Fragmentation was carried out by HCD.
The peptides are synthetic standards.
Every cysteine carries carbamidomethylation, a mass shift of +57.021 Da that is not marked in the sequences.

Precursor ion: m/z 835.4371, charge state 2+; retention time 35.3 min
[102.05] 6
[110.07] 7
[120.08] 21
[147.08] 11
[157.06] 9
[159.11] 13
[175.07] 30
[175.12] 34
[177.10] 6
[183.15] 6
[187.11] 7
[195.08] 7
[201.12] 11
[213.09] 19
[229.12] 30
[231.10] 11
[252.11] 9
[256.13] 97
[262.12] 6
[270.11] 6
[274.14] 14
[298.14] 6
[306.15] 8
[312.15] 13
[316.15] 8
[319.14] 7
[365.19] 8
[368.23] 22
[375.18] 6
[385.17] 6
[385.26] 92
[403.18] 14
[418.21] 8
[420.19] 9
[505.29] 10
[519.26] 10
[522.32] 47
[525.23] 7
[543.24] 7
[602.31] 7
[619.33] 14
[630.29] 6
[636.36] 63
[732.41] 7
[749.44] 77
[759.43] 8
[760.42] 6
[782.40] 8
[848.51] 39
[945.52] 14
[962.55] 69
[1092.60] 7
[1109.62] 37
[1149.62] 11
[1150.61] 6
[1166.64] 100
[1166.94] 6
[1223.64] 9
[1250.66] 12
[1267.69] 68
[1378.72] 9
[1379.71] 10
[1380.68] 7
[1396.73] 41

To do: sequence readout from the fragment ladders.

Precursor (2+) at m/z 835.4371: neutral mass 1668.860 Da.

y series (read from the C-terminus; start 19.018, water plus a proton):
y1 175.12: +156.10 = R
y3 385.26: +210.14 = a mass that would fit L/I + P
y4 522.32: +137.06 = H
y5 636.36: +114.04 = N
y6 749.44: +113.08 = L/I
y7 848.51: +99.07 = V
y8 962.55: +114.04 = N
y9 1109.62: +147.07 = F
y10 1166.64: +57.02 = G
y11 1267.69: +101.05 = T
y12 1396.73: +129.04 = E
What remains between the final y ion and the whole peptide (MH+)? 273.14 = an unresolved gap

In the b series, reading runs from the N-terminus and begins at a proton (1.007):
b2 175.07: +174.06 = a gap consistent with S + S
b3 274.14: +99.07 = V
b4 403.18: +129.04 = E

Result: [174.06]VETGFNVLNH[210.14]R, incomplete where a mass is shown. I and L are not distinguished.

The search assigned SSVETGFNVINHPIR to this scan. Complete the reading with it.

SS accounts for the 174.06 gap (calc. 174.064).
PI accounts for the 210.14 gap (calc. 210.137).
The peptide's calculated mass is 1668.858 Da.

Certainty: confident, 99%
Annotated peaks:
mz,ion
1166.64,y10+
256.13,b3-H2O+
385.26,y3+
749.44,y6+
962.55,y8+
1267.69,y11+
636.36,y5+
522.32,y4+
1396.73,y12+
848.51,y7+
1109.62,y9+
175.12,y1+
229.12,int. VE
175.07,b2+
368.23,y3-NH3+
120.08,F immonium
213.09,int. ET-H2O
274.14,b3+
945.52,y8-NH3+
619.33,y5-NH3+
403.18,b4+
159.11,int. SV-CO
1250.66,y11-NH3+
1149.62,y10-NH3+
147.08,a2+
231.10,int. ET
201.12,int. VE-CO
1379.71,y12-NH3+
505.29,y4-NH3+
1378.72,y12-H2O+
157.06,b2-H2O+
252.11,int. NH
420.19,int. TGFN
306.15,int. TGF
418.21,int. GFNV
365.19,int. INH
316.15,int. SVE
732.41,y6-NH3+
1092.60,y9-NH3+
319.14,int. GFN
187.11,int. SV
543.24,b6-H2O+
110.07,H immonium
262.12,int. FN
102.05,E immonium
375.18,a4+
298.14,int. SVE-H2O
385.17,b4-H2O+